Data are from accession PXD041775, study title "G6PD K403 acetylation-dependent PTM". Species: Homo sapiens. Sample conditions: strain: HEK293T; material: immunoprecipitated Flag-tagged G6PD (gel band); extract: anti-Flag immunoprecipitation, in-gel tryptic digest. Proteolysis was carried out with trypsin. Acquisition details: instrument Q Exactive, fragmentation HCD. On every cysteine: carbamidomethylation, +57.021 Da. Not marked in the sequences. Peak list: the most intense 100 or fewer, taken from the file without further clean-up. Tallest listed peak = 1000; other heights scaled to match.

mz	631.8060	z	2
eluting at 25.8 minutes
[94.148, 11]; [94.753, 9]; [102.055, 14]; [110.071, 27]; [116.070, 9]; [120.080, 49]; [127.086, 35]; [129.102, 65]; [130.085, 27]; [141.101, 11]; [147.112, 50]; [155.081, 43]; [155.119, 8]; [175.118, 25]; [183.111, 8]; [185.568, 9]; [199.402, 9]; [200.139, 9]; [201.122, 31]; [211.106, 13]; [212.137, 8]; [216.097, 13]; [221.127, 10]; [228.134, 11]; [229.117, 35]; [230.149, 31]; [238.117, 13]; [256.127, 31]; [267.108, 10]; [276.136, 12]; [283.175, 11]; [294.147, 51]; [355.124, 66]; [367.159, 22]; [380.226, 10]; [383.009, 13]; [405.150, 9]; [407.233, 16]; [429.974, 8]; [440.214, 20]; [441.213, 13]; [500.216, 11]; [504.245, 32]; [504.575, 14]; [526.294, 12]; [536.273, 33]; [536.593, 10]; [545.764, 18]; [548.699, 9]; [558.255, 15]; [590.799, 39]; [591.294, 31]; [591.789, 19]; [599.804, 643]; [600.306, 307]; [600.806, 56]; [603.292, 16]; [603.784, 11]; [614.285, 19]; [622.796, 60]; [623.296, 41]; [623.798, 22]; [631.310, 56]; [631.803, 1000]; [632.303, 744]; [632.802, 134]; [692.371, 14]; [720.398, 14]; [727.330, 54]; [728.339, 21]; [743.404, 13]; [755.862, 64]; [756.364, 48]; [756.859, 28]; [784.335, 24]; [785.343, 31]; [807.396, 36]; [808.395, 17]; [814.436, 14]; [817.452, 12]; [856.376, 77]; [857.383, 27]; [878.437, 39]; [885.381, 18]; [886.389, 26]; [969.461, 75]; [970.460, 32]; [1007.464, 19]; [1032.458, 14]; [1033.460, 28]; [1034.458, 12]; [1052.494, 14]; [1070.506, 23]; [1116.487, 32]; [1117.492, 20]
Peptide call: RGPTEADELM(+15.99)K
Certainty: leaning
Next best: none found
Peak identities: y1 (147.11), y2 (294.15), y3 (407.23), y4 (536.27), b7 (727.33), b8 (856.38), b9 (969.46), b10 (1116.49), y1-H2O (129.10), y1-NH3 (130.09), y2-CH4SO (230.15), y2-H2O (276.14), y9-NH3 (1032.46), b10-CH4SO (1052.49), precursor-CH4SO 2+ (599.80), precursor-H2O 2+ (622.80), precursor 2+ (631.80), imm E (102.06), precursor-CH4SO 2+ iso1 (600.31), precursor-CH4SO 2+ iso2 (600.81), precursor-H2O 2+ iso1 (623.30), precursor-H2O 2+ iso2 (623.80), precursor 2+ iso1 (632.30), precursor 2+ iso2 (632.80), b7 iso1 (728.34), b8 iso1 (857.38), b9 iso1 (970.46), b10 iso1 (1117.49)